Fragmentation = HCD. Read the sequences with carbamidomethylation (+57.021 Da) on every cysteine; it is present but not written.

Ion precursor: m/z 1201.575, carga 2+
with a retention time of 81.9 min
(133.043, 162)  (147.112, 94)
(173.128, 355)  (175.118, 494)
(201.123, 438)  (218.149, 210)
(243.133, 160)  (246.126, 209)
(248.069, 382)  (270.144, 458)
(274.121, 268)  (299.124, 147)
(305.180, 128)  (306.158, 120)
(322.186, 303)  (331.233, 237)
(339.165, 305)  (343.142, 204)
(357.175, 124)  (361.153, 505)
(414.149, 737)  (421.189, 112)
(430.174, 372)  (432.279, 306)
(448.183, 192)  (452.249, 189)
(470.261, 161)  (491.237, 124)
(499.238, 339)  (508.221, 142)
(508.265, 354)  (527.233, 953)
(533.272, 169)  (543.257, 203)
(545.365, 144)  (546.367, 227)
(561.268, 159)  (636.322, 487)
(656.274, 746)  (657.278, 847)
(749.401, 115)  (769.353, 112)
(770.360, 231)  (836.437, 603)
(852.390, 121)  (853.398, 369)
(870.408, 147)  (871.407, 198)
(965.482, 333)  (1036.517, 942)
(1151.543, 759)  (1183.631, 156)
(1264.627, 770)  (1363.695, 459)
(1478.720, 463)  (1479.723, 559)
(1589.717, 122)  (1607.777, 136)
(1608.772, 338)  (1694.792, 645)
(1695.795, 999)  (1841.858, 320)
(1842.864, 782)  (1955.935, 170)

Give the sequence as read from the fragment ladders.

Neutral mass 2401.135 Da (precursor m/z 1201.575, 2+).

From a start of water plus a proton (19.018), the y ions read from the C-terminal end:
y1 175.118: +156.100 = R
y2 322.186: +147.068 = F
y3 508.265: +186.079 = W
y4 636.322: +128.057 = Q
y5 749.401: +113.079 = L/I
y6 836.437: +87.036 = S
y7 965.482: +129.045 = E
y8 1036.517: +71.035 = A
y9 1151.543: +115.026 = D
y10 1264.627: +113.084 = L/I
y11 1363.695: +99.068 = V
y12 1478.720: +115.025 = D
y13 1607.777: +129.057 = E
y14 1694.792: +87.015 = S
y15 1841.858: +147.066 = F
Step from the last y ion to MH+: 560.28 = an unread stretch

b ions: N-terminus first, starting mass one proton (1.007):
b2 201.123: +200.116 = a gap that could be L/I + S, or T + V
b4 448.183: +247.060 = a gap that could be C(+57.02) + S
b5 561.268: +113.085 = L/I

That gives [200.116][247.060]LFSEDVLDAESLQWFR; these steps do not settle the rest. L = Leu or Ile.

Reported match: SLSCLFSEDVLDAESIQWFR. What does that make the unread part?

200.116 = SL (calculated 200.116)
247.060 = SC(cam) (calculated 247.063)
Total: 2401.126 Da calculated, 2401.135 Da from the precursor.

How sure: 99%
Ion assignments: 175.118 = y1 | 322.186 = y2 | 508.265 = y3 | 636.322 = y4 | 749.401 = y5 | 836.437 = y6 | 965.482 = y7 | 1036.517 = y8 | 1151.543 = y9 | 1264.627 = y10 | 1363.695 = y11 | 1478.720 = y12 | 1607.777 = y13 | 1694.792 = y14 | 1841.858 = y15 | 201.123 = b2 | 448.183 = b4 | 561.268 = b5 | 491.237 = y3-NH3 | 270.144 = b3-H2O | 430.174 = b4-H2O | 543.257 = b5-H2O | 173.128 = a2 | 533.272 = a5 | 246.126 = int. CL-CO | 248.069 = int. SC | 274.121 = int. CL | 343.142 = int. LSC-H2O | 361.153 = int. LSC | 421.189 = int. CLF | 508.221 = int. SCLF | 133.043 = imm(C(cam)) | 1479.723 = y12 M+1 | 1695.795 = y14 M+1